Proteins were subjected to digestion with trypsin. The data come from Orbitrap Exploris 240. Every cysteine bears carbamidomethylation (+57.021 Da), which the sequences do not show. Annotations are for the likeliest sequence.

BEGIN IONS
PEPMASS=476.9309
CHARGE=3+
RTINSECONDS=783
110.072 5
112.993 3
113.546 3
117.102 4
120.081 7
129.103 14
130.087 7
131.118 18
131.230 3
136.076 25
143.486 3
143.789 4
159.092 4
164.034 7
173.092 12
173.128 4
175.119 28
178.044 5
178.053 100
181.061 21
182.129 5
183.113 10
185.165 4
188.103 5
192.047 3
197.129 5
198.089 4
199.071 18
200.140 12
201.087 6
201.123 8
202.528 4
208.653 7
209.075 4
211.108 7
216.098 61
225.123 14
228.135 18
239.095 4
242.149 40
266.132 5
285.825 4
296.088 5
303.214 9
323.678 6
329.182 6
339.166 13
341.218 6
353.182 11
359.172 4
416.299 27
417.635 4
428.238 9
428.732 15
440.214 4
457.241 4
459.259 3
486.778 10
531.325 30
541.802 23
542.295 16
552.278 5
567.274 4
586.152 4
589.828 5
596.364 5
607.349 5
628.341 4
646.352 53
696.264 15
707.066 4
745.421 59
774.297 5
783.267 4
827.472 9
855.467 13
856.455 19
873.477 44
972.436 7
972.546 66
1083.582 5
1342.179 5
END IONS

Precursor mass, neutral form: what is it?
Result 1427.771 Da; calc: (m/z − 1.00728) × 3.

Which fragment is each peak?
- 175.119: y1 +R
- 303.214: y2 +K
- 416.299: y3 +L
- 208.653: y3++
- 531.325: y4 +D
- 646.352: y5 +D
- 323.678: y5++
- 745.421: y6 +V
- 873.477: y7 +Q
- 972.546: y8 +V
- 486.778: y8++
- 607.349: y10++ +LQ
- 216.098: b2 +SQ
- 329.182: b3 +L
- 457.241: b4 +Q
- 200.140: y3-NH3++
- 628.341: y5-H2O
- 855.467: y7-H2O
- 856.455: y7-NH3
- 428.238: y7-H2O++
- 428.732: y7-NH3++
- 1083.582: y9-NH3
- 541.802: y9-H2O++
- 542.295: y9-NH3++
- 198.089: b2-H2O
- 199.071: b2-NH3
- 440.214: b4-NH3
- 188.103: a2
- 228.135: int(QV)
- 242.149: int(QL)
- 341.218: int(LQV)

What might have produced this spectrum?
SQLQVQVDDLKR
Match confidence: almost certain, 99%

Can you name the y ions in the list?
y1, y2, y3, y4, y5, y6, y7, y8 and y10.

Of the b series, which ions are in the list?
b2, b3 and b4.